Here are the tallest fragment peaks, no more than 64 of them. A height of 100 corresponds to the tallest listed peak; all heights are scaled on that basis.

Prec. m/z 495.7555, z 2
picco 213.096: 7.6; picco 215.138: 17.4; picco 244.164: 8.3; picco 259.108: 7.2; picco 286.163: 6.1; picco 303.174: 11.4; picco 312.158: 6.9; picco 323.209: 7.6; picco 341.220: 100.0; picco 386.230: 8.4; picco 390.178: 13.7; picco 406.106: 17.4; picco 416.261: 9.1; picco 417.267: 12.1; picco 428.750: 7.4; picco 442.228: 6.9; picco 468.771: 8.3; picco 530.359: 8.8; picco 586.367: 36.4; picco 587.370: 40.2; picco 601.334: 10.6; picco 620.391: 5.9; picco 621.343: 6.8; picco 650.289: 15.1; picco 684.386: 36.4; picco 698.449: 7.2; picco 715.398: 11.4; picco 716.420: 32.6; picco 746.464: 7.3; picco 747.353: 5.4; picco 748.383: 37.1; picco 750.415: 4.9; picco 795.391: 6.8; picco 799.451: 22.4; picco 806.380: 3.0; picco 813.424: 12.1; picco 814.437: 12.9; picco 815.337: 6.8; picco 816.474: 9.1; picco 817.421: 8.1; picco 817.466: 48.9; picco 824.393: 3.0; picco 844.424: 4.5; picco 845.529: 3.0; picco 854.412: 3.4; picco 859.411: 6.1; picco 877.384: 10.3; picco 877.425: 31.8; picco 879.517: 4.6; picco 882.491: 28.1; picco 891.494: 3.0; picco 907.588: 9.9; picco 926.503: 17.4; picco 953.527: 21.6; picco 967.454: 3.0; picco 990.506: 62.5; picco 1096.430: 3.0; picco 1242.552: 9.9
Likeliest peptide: IEM(+15.99)M(+15.99)LPPK
Match probability: 0.99
Modifications: oxidation on M3 and oxidation on M4 | Share of listed intensity explained: 36% | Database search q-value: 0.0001 | Precursor neutral mass: 989.496 Da | Order not fixed by the main ion series: M4-L5, P7-K8
Identified fragments: 215.138 a2+; 244.164 y2+; 323.209 y3-H2O+; 341.220 y3+; 601.334 y5+; 650.289 b5+; 747.353 b6+; 748.383 y6+; 813.424 y7-CH4SO+; 859.411 y7-H2O+; 877.425 y7+; 990.506 prec+

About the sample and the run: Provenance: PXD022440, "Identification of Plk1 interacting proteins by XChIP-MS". Derived from Xenopus laevis. Recorded for this sample: material: chromatin immunoprecipitate from sperm nuclei replicated in egg extract; extract: formaldehyde cross-linked chromatin immunoprecipitation, in-gel tryptic digest. The proteins were cleaved with trypsin. MS used: TripleTOF 4600.